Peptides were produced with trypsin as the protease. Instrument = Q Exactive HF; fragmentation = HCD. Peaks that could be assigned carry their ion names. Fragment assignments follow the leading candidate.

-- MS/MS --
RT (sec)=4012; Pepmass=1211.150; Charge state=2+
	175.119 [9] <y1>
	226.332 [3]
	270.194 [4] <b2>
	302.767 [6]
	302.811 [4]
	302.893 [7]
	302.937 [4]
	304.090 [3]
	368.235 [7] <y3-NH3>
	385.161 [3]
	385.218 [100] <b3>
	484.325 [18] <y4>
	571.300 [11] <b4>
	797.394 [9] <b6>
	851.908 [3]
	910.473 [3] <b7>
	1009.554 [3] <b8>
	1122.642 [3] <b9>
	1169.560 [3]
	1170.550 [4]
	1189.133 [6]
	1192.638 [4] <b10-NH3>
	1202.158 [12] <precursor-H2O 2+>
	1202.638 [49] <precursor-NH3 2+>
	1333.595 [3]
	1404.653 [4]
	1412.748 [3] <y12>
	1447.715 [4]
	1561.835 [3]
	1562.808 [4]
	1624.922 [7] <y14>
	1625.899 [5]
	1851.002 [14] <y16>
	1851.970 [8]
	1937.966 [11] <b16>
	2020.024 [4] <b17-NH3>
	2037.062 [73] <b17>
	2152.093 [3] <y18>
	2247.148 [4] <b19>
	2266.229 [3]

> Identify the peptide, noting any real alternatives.
RLDWPELVLSNQTQQEVPLR, probability 99%

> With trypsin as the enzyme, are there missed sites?
The enzyme failed to cut after R1, giving a count of 1.

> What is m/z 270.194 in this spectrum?
The peak at m/z 270.194 comes from b2, that is, the first 2 residues (RL), charge 1+.